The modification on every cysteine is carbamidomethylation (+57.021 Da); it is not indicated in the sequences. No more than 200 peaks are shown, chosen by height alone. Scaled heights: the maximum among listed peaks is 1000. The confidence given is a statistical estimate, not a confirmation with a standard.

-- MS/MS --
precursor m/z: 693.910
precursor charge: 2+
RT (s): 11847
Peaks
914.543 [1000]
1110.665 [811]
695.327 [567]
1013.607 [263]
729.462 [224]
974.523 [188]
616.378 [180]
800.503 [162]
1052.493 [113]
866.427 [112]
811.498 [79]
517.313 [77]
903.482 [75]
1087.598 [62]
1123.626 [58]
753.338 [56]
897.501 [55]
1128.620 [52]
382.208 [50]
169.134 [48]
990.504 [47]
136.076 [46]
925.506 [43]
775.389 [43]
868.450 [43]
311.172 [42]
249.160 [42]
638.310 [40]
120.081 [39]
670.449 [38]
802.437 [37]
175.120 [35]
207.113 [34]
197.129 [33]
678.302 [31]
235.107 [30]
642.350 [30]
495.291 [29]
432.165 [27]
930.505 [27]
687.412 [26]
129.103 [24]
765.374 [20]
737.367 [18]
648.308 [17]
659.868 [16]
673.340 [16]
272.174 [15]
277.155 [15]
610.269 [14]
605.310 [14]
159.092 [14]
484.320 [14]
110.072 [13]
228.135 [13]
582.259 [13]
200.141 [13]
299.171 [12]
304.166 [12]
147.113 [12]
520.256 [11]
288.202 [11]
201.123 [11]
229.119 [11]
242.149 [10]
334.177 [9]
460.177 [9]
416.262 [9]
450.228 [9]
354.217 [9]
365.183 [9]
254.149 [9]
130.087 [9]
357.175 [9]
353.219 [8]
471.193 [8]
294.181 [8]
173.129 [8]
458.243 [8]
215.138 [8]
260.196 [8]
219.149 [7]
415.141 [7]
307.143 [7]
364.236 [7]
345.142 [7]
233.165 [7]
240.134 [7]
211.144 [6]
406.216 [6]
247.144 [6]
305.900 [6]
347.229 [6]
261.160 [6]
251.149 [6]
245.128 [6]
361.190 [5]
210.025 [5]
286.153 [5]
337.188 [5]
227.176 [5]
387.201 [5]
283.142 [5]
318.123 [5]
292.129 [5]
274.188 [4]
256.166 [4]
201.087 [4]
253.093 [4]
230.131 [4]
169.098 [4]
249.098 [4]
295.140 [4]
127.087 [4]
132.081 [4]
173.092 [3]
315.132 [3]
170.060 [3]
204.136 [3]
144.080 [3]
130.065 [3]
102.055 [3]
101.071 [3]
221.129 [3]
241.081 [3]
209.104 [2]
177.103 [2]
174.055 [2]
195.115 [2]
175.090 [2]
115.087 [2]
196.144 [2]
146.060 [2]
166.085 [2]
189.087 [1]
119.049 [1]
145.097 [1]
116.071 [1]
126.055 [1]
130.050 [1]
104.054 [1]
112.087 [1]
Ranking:
* YLPVNALVTQLR	99%
Mods: none; Elemental formula: C64H107N17O17; Calculated mass: 1385.8031 Da; Bonds covered: 10 of 11; Order taken from the database: Y1-L2
Identified fragments: 101.071 immonium Q; 112.087 immonium R-NH3; 136.076 immonium Y; 169.134 internal PV-CO; 173.129 internal VT-CO; 175.120 y_1; 197.129 internal PV; 201.123 internal VT; 211.144 internal LP; 242.149 internal QL; 249.160 a_2; 277.155 b_2; 288.202 y_2; 299.171 internal NAL; 311.172 internal PVN; 382.208 internal PVNA; 416.262 y_3; 495.291 internal PVNAL; 517.313 y_4; 616.378 y_5; 729.462 y_6; 800.503 y_7; 914.543 y_8; 1013.607 y_9; 1110.665 y_10
Another precursor seems to contribute: SFVWLDTDQFK [z=2] - 147.113 y_1; 235.107 b_2; 294.181 y_2; 334.177 b_3; 520.256 b_4; 638.310 y_5; 753.338 y_6; 866.427 y_7

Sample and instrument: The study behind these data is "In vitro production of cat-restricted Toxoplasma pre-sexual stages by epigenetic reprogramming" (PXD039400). Species in the dataset: Homo sapiens and Toxoplasma gondii RH. Conditions of this sample: strain: RH AP2XII-1 mAID / AP2XI-2 mAID; material: infected human foreskin fibroblast cells; genotype: AP2XII-1 and AP2XI-2 conditional double knockdown (auxin-inducible degron); treatment: indole-3-acetic acid (AP2 depletion); time: 48 h; medium: DMEM with 10% fetal bovine serum. The sample was digested using trypsin. Analysis was carried out on Q Exactive HF.